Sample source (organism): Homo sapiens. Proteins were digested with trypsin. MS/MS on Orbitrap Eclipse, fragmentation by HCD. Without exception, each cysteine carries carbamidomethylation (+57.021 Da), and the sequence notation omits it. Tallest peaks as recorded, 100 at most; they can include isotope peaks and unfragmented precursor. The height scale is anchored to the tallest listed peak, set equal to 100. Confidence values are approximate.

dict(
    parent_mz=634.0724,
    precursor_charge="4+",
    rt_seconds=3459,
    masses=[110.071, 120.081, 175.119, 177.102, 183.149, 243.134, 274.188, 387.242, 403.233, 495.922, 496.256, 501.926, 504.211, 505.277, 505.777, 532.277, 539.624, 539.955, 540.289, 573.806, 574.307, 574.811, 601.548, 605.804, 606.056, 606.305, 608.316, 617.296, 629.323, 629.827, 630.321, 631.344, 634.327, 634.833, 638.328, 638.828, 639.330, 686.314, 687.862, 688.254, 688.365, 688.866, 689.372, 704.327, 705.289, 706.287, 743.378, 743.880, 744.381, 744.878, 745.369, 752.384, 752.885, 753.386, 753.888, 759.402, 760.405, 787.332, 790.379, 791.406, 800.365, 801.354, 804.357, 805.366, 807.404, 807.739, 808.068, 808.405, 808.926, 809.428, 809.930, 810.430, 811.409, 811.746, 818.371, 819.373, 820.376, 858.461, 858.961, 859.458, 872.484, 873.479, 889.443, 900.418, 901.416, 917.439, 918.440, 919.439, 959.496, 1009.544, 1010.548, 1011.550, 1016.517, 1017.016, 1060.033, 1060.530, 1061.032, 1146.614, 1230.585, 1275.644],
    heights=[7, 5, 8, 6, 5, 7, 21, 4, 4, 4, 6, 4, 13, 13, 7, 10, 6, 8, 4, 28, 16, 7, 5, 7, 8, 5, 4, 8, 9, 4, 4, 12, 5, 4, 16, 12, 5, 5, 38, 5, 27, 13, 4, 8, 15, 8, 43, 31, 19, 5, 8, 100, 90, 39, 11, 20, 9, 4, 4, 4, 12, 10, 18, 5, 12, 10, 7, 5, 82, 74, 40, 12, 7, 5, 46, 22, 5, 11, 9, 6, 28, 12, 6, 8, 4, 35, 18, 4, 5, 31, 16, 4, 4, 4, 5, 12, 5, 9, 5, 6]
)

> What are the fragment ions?
175.119 y1, 274.188 y2, 403.233 y3, 532.277 y4, 631.344 y5, 759.402 y6, 872.484 y7, 1009.544 y8, 505.277 y8++, 1146.614 y9, 573.806 y9++, 1275.644 y10, 638.328 y10++, 687.862 y11++, 752.384 y12++, 501.926 y12+++, 808.926 y13++, 539.624 y13+++, 858.461 y14++, 1016.517 y17++, 1060.033 y18++, 807.404 y21+++, 605.804 y21++++, 617.296 b6, 704.327 b7, 818.371 b8, 917.439 b9, 629.323 y10-H2O++, 743.378 y12-H2O++, 686.314 b7-H2O, 800.365 b8-H2O, 801.354 b8-NH3, 900.418 b9-NH3, 183.149 a2, 790.379 a8, 889.443 a9, 243.134 internal-IE, 504.211 internal-PGFSD, 110.071 immonium H, 120.081 immonium F, 505.777 y8++ isotope, 539.955 y13+++ isotope, 540.289 y13+++ 2nd isotope, 574.307 y9++ isotope, 574.811 y9++ 2nd isotope, 606.056 y21++++ isotope, 606.305 y21++++ 2nd isotope, 629.827 y10-H2O++ isotope, 638.828 y10++ isotope, 639.330 y10++ 2nd isotope, 688.365 y11++ isotope, 688.866 y11++ 2nd isotope, 689.372 y11++ 3rd isotope, 743.880 y12-H2O++ isotope, 744.381 y12-H2O++ 2nd isotope, 744.878 y12-H2O++ 3rd isotope, 752.885 y12++ isotope, 753.386 y12++ 2nd isotope, 753.888 y12++ 3rd isotope, 760.405 y6 isotope, 807.739 y21+++ isotope, 808.068 y21+++ 2nd isotope, 808.405 y21+++ 3rd isotope, 809.428 y13++ isotope, 809.930 y13++ 2nd isotope, 810.430 y13++ 3rd isotope, 819.373 b8 isotope, 820.376 b8 2nd isotope, 858.961 y14++ isotope, 859.458 y14++ 2nd isotope, 901.416 b9-NH3 isotope, 918.440 b9 isotope, 919.439 b9 2nd isotope, 1010.548 y8 isotope, 1011.550 y8 2nd isotope, 1017.016 y17++ isotope, 1060.530 y18++ isotope, 1061.032 y18++ 2nd isotope

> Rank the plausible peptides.
#1 LPGFSDSNVIEVEHHLQVEEVR: 99%